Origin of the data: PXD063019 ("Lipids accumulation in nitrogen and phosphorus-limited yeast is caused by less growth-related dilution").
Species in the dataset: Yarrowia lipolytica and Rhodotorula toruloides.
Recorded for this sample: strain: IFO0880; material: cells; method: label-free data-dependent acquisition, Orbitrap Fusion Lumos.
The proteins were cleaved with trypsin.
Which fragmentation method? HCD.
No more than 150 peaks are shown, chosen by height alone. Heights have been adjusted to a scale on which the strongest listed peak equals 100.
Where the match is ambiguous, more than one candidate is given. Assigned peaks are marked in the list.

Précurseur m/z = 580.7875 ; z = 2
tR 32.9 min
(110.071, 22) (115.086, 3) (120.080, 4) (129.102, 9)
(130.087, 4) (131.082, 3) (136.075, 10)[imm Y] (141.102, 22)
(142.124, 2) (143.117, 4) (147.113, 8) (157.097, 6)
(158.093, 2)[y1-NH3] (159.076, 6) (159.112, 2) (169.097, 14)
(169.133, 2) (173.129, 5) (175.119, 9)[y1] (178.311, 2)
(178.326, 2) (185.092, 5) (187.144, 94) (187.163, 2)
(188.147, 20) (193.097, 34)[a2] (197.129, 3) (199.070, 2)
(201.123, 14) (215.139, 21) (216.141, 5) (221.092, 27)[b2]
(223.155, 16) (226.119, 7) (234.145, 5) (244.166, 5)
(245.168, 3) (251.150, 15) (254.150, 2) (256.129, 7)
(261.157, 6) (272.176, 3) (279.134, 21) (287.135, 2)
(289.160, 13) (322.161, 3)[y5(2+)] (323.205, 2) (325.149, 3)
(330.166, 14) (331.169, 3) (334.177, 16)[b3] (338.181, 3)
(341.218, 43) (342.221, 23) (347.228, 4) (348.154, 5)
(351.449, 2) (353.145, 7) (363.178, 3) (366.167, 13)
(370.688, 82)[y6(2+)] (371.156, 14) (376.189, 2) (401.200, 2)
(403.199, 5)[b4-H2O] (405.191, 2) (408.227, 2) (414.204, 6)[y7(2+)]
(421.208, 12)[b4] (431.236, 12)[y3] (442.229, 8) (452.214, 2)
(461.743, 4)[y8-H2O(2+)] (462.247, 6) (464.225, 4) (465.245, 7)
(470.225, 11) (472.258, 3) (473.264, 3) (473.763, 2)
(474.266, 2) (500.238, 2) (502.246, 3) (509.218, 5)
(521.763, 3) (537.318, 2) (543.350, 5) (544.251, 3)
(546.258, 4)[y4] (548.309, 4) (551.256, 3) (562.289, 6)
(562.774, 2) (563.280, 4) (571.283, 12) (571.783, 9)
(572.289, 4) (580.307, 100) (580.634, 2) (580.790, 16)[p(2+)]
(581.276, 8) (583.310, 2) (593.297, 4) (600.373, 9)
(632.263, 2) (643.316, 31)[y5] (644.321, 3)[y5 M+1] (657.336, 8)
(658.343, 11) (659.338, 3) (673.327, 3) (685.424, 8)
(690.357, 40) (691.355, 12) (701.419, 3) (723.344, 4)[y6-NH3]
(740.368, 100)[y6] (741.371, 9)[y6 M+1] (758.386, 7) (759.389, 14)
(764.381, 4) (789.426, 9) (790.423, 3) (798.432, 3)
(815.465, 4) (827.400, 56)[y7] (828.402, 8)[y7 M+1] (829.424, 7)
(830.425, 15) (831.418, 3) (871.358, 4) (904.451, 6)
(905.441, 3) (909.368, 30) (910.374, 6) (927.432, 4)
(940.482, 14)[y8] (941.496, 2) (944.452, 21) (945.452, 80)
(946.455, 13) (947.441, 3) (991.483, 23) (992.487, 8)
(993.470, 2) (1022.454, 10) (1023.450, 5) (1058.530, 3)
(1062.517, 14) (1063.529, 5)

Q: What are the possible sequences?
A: GYLSPPDQQR (prob. 99%)
Probably co-isolated: TLDATGQMPPK (2+, m/z 579.79): y1 147.113, b2 215.139, y2 244.166, b3 330.166, y3 341.218, b4 401.200, y4 472.258, y6 657.336, y7 758.386, y8 829.424, y9 944.452